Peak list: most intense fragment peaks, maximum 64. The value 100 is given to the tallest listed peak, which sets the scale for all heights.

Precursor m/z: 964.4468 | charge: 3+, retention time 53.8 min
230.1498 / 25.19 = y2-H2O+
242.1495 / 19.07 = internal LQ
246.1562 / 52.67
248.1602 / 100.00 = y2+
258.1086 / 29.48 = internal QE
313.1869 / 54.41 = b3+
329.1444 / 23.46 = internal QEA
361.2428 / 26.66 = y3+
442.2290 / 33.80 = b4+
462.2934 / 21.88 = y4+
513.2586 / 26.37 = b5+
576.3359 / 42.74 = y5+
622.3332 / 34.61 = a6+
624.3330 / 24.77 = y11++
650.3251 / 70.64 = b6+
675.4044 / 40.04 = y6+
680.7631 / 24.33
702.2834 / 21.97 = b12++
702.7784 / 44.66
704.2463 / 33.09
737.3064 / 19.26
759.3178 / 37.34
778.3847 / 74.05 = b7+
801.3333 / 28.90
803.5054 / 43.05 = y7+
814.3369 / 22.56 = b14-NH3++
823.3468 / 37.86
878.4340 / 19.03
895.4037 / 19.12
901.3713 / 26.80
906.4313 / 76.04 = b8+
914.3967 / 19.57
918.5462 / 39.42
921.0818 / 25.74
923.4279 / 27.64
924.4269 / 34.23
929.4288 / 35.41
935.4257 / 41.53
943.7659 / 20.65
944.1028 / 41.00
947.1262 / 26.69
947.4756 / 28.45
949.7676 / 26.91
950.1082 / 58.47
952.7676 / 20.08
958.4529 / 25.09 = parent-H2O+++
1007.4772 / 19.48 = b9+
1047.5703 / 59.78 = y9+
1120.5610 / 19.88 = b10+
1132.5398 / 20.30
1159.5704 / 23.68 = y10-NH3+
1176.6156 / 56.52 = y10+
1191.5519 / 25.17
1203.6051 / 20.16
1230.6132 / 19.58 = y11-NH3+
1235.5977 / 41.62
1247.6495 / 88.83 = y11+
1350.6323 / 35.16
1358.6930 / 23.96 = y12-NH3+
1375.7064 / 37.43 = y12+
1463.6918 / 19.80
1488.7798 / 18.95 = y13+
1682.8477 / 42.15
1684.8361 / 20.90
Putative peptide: ALQEAHQQTLDDLQAEEDKVNTLTK with an iron(III) ion in place of three protons (+52.911 Da) (unlocalised)
Confidence: fairly confident, 90%
Not ruled out: none in contention
Measured neutral mass: 2890.319 Da

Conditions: The analysed material came from Mus musculus. The digestion used trypsin. The peptide ions were fragmented by HCD; the mass spectrometer was Q Exactive HF.